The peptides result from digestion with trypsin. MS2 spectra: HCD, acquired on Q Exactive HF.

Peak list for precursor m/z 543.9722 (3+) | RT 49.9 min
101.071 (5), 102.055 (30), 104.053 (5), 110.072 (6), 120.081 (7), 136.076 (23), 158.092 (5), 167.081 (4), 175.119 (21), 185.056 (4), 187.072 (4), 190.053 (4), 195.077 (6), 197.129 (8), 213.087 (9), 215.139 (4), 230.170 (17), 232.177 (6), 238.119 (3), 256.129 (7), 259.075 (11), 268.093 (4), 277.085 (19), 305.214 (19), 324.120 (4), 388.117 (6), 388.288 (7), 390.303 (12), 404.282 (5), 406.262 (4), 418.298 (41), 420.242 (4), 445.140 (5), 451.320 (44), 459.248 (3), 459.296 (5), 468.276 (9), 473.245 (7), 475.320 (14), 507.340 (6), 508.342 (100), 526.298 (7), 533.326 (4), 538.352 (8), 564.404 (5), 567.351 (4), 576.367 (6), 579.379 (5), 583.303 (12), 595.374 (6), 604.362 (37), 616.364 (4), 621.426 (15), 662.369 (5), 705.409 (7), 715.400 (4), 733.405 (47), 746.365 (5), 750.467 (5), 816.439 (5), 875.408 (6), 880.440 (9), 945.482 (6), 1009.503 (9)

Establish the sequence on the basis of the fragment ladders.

The precursor at m/z 543.9722, charge 3+, has a neutral mass of 1628.895 Da.

y ions in order from the C-terminus, measured from water plus a proton (19.018):
y1 451.320: +432.302 = K(+304.21)
y2 508.342: +57.022 = G
y3 621.426: +113.084 = L/I
y4 750.467: +129.041 = E
Whole peptide (MH+) minus the last y ion: 879.44 = a gap, left open

The b-ion series, read from the N-terminus, with a start of 1.007 (one proton):
b1 418.298: +417.291 = L/I with the terminal +304.21
b2 475.320: +57.022 = G
b3 604.362: +129.042 = E
b4 733.405: +129.043 = E
b5 880.440: +147.035 = M(+15.99)

The peptide matched here is (tmtpro)-IGEEM(ox)EIGK(tmtpro); its mass is calculated as 1628.894 Da. Telling L from I takes more than these masses.

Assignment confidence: 0.99
Ion assignments: 102.055 is imm(E) | 104.053 is imm(M) | 187.072 is int GE | 259.075 is int EM(ox)-H2O | 277.085 is int EM(ox) | 305.214 is cleaved tag | 390.303 is a1+ | 418.298 is b1+ | 451.320 is y1+ | 475.320 is b2+ | 508.342 is y2+ | 576.367 is a3+ | 604.362 is b3+ | 621.426 is y3+ | 705.409 is a4+ | 715.400 is b4-H2O+ | 733.405 is b4+ | 750.467 is y4+ | 816.439 is b5-CH4SO+ | 880.440 is b5+ | 945.482 is b6-CH4SO+